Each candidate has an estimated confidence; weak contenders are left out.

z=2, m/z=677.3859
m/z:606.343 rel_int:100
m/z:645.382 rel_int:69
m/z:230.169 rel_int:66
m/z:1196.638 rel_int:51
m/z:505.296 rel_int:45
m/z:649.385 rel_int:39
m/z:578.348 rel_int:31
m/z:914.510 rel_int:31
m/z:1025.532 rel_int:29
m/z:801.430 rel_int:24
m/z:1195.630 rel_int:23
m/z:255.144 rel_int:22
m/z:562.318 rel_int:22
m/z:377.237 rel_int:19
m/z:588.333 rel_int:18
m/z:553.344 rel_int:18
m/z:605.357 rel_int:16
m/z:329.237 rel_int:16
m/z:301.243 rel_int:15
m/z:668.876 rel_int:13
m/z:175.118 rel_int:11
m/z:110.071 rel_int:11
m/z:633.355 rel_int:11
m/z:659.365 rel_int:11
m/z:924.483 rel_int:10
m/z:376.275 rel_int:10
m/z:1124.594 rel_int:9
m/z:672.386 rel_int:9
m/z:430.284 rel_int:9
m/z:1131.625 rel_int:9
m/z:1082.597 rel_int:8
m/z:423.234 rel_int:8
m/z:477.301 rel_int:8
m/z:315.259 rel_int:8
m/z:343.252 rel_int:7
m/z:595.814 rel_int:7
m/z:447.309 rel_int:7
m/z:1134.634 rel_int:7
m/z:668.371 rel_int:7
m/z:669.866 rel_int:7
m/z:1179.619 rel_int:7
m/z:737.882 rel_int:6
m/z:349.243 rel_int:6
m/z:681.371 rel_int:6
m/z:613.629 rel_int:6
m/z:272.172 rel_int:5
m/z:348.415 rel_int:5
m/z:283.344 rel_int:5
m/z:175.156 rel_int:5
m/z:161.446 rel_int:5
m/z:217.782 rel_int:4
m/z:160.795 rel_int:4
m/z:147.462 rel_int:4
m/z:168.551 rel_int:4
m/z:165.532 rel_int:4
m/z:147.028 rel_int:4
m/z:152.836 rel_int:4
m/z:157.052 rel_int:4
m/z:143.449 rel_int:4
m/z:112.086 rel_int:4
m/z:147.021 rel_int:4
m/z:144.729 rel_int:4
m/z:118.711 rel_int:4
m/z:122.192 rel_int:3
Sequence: [+229.1629]-VTGNAELPAPR
Certainty: 99%
Calculated monoisotopic mass: 1352.7615 Da; Intensity explained: 31%; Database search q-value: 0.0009; Order not fixed by the main ion series: G3-A5, P8-A9
Interpreted peaks:
immonium R-NH3: 112.086
y1: 175.118
cleaved tag: 230.169
y2-NH3: 255.144
y2: 272.172
a1: 301.243
b1: 329.237
y4-NH3: 423.234
b2: 430.284
y5: 553.344
p-NH3²⁺: 668.876
b5: 672.386
b6: 801.430
b7: 914.510
y9: 924.483
y10: 1025.532
b9: 1082.597

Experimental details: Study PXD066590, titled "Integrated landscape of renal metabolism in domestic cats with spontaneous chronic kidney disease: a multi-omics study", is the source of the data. Source species: Felis catus. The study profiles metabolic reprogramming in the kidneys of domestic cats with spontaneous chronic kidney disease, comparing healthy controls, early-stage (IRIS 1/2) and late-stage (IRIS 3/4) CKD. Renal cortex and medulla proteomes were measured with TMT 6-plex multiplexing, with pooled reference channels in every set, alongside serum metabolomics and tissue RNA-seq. Experimental condition: material: kidney cortex. Proteins were cut into peptides with trypsin. Tandem mass spectra were obtained on Orbitrap Fusion Lumos.